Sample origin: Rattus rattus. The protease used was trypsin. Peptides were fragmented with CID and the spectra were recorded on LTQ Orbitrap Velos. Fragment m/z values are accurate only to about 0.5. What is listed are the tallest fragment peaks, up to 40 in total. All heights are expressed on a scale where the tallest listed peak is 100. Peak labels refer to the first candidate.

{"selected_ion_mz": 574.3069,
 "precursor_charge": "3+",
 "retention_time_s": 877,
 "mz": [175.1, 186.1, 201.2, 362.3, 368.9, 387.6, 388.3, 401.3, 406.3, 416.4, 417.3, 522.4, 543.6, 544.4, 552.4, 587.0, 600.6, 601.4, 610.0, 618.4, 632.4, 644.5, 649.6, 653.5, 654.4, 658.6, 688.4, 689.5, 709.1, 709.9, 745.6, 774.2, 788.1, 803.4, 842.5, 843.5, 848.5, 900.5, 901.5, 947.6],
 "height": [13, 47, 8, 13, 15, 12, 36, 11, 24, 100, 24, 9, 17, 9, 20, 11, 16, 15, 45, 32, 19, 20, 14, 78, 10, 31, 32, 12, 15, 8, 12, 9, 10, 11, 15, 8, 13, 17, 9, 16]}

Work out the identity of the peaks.
y1 +R (175.1) | y3 +IQ (416.4) | y5 +TD (632.4) | y7 +SE (848.5) | y8 +V (947.6) | y9^2+ +R (552.4) | y9^3+ (368.9) | y10^2+ +D (610.0) | y11^2+ +P (658.6) | b1 +[iTRAQ8plex]-T (406.3) | b3 +PD (618.4) | b9^2+ (653.5) | b11^2+ +IQ (774.2) | b8-18^2+ (587.0) | b9-18^2+ (644.5) | y3 isotope (417.3)

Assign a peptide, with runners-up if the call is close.
[iTRAQ8plex]-TPDRVSETDIQR (99%)

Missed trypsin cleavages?
Total missed: 1 (after R4).

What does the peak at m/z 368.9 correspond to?
The signal at m/z 368.9 corresponds to y9^3+, namely the last 9 residues (RVSETDIQR), charge 3+.

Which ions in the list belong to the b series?
b1, b3, b9 and b11.

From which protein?
Neuroendocrine protein 7B2 (Scg5, P27682, Rattus norvegicus), residues 29 to 40.